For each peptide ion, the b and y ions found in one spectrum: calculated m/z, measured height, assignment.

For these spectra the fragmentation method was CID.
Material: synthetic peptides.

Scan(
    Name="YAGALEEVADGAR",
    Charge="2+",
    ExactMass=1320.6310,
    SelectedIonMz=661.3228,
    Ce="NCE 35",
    mass=[235.11,246.16,292.13,303.18,363.17,418.20,476.25,480.24,489.24,544.27,579.79,588.31,605.29,717.35,734.34,833.40,846.40,904.44,959.48,1019.47,1030.52,1076.49,1087.54,1147.53,1158.57],
    rel_int=[11,2,15,23,17,36,23,2,53,7,6,32,19,53,13,24,100,18,70,15,7,2,40,9,2],
    assignment=["b2","y2","b3","y3","b4","y4","b5","y9²⁺","y5","y11²⁺","y12²⁺","y6","b6","y7","b7","b8","y8","b9","y9","b10","y10","b11","y11","b12","y12"]
)

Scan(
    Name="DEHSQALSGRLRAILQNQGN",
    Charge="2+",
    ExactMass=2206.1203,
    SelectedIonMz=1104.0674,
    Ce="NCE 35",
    mass=[668.26,781.35,824.45,888.48,913.50,945.50,982.03,1009.53,1013.55,1038.04,1046.55,1081.50,1126.63,1350.69],
    rel_int=[2,2,1,2,2,4,11,4,1,100,62,4,2,2],
    assignment=["b6","b7","b15²⁺","b16²⁺","y17²⁺","b17²⁺","y18²⁺","b18²⁺","y9","b19²⁺","y19²⁺","b10","y10","b12"]
)

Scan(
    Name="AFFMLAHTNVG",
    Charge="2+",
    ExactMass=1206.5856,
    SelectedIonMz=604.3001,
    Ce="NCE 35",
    mass=[219.11,356.19,366.18,390.20,495.25,497.22,517.25,527.26,566.78,568.78,610.31,681.34,711.38,818.40,842.42,919.45,989.49,1033.49],
    rel_int=[2,2,4,2,10,3,32,6,100,2,3,5,5,4,4,2,5,37],
    assignment=["b2","y7²⁺","b3","y4","y9²⁺","b4","b9²⁺","y5","b10²⁺","y10²⁺","b5","b6","y7","b7","y8","b8","y9","b9"]
)

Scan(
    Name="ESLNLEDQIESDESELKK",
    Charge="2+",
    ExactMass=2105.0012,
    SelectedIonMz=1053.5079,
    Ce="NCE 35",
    mass=[388.29,444.21,517.33,557.29,604.37,653.33,686.34,710.84,733.41,775.37,801.36,831.91,848.44,888.93,929.42,935.47,945.47,980.46,988.99,1042.51,1064.51,1171.55,1177.59,1258.58,1305.65,1373.61,1420.68,1502.65,1549.72,1662.81,1718.72,1776.85,1831.81],
    rel_int=[9,9,6,12,24,6,6,6,62,9,21,18,21,26,12,100,44,9,12,12,68,12,50,6,68,12,79,9,56,12,6,3,6],
    assignment=["y3","b4","y4","b5","y5","y11²⁺","b6","y12²⁺","y6","y13²⁺","b7","y14²⁺","y7","y15²⁺","b8","y8","y16²⁺","b17²⁺","y17²⁺","b9","y9","b10","y10","b11","y11","b12","y12","b13","y13","y14","b15","y15","b16"]
)

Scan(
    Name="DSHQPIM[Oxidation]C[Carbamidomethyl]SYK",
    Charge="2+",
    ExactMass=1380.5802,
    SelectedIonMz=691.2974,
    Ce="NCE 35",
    mass=[339.66,340.13,352.64,397.21,468.18,521.74,557.24,590.27,633.78,678.32,704.27,817.36,825.36,914.41,1042.47,1072.42,1235.48],
    rel_int=[2,9,4,2,37,2,6,38,23,2,4,2,5,100,10,1,4],
    assignment=["b6²⁺","b3","y5²⁺","y3","b4","y8²⁺","y4","y9²⁺","y10²⁺","b6","y5","y6","b7","y7","y8","b9","b10"]
)

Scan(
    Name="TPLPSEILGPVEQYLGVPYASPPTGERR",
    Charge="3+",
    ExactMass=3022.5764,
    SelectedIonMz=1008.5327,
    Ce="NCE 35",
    mass=[312.19,406.72,615.81,625.32,693.86,738.40,750.40,831.93,851.49,895.96,899.47,960.48,1058.54,1087.06,1143.60,1200.14,1264.66,1308.18,1356.70,1413.25],
    rel_int=[2,1,8,2,3,2,2,1,3,4,1,2,21,66,36,16,5,10,100,10],
    assignment=["b3","y7²⁺","y11²⁺","b6","y13²⁺","b7","y14²⁺","y15²⁺","b8","y16²⁺","y8","y17²⁺","y19²⁺","y20²⁺","y21²⁺","y22²⁺","y23²⁺","y24²⁺","y25²⁺","y26²⁺"]
)

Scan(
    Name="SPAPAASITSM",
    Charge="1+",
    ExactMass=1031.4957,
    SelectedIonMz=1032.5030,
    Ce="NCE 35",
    mass=[353.18,424.22,495.26,538.25,582.29,609.29,695.37,777.38,796.42,848.42,883.45,945.47],
    rel_int=[2,7,17,1,8,2,37,100,25,33,23,3],
    assignment=["b4","b5","b6","y5","b7","y6","b8","y8","b9","y9","b10","y10"]
)

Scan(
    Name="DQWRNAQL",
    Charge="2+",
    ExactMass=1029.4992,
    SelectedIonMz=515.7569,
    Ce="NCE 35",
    mass=[244.09,260.16,331.20,386.18,430.17,445.24,450.21,586.27,601.34,700.32,771.35,787.42,899.41],
    rel_int=[14,7,2,11,4,4,100,6,7,4,21,19,9],
    assignment=["b2","y2","y3","b6²⁺","b3","y4","b7²⁺","b4","y5","b5","b6","y6","b7"]
)

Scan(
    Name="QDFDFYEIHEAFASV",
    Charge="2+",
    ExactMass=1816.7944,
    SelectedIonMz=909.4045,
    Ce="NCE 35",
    mass=[276.16,391.16,423.22,494.26,506.19,583.28,598.26,623.30,653.26,698.30,760.36,771.83,787.86,807.35,816.32,845.38,850.86,873.45,945.36,1002.49,1058.45,1165.55,1195.51,1312.62,1324.55,1395.59,1427.65,1542.65,1574.72,1613.69],
    rel_int=[3,6,10,2,11,2,1,6,19,23,48,45,4,100,13,5,91,27,10,33,15,28,4,17,5,31,7,15,7,6],
    assignment=["y3","b3","y4","y5","b4","y10²⁺","b9²⁺","y6","b5","b11²⁺","y7","b12²⁺","y13²⁺","b13²⁺","b6","y14²⁺","b14²⁺","y8","b7","y9","b8","y10","b9","y11","b10","b11","y12","b12","y13","b13"]
)

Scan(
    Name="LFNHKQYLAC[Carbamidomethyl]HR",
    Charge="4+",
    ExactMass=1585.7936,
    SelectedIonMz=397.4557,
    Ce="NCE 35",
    mass=[175.12,236.61,261.16,272.13,312.18,320.68,328.67,359.19,372.54,375.20,384.71,404.87,410.20,425.88,442.89,466.24,471.57,472.21,474.23,491.91,522.78,538.28,543.25,558.30,606.81,640.36,656.33],
    rel_int=[2,1,4,2,8,1,3,7,2,4,6,5,5,1,60,8,1,10,3,100,3,5,10,4,7,1,2],
    assignment=["y1","y3²⁺","b2","y4²⁺","y2","b5²⁺","y5²⁺","y8³⁺","b9³⁺","b3","b6²⁺","y9³⁺","y6²⁺","b10³⁺","y10³⁺","b7²⁺","b11³⁺","y3","y7²⁺","y11³⁺","b8²⁺","y8²⁺","y4","b9²⁺","y9²⁺","b5","y5"]
)

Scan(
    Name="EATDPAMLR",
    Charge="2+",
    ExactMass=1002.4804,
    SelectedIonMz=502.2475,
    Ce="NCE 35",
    mass=[175.12,201.09,245.64,288.20,294.17,302.13,351.68,402.21,417.16,419.24,437.73,490.28,585.25,587.33,702.36,716.29,803.41,829.38,874.45],
    rel_int=[14,6,3,100,10,2,5,7,9,11,6,9,6,49,6,88,10,12,1],
    assignment=["y1","b2","y4²⁺","y2","y5²⁺","b3","y6²⁺","y7²⁺","b4","y3","y8²⁺","y4","b6","y5","y6","b7","y7","b8","y8"]
)

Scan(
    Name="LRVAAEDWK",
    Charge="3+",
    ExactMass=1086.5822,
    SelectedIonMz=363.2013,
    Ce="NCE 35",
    mass=[147.11,185.13,220.65,224.61,256.17,270.19,289.13,320.69,324.65,333.19,369.26,378.21,409.71,440.30,448.22,471.25,487.76,511.34,577.26,640.38,648.30],
    rel_int=[18,6,36,4,82,24,28,81,63,73,34,52,10,84,100,34,18,70,88,4,37],
    assignment=["y1","b3²⁺","b4²⁺","y3²⁺","b5²⁺","b2","y4²⁺","b6²⁺","y5²⁺","y2","b3","b7²⁺","y7²⁺","b4","y3","b8²⁺","y8²⁺","b5","y4","b6","y5"]
)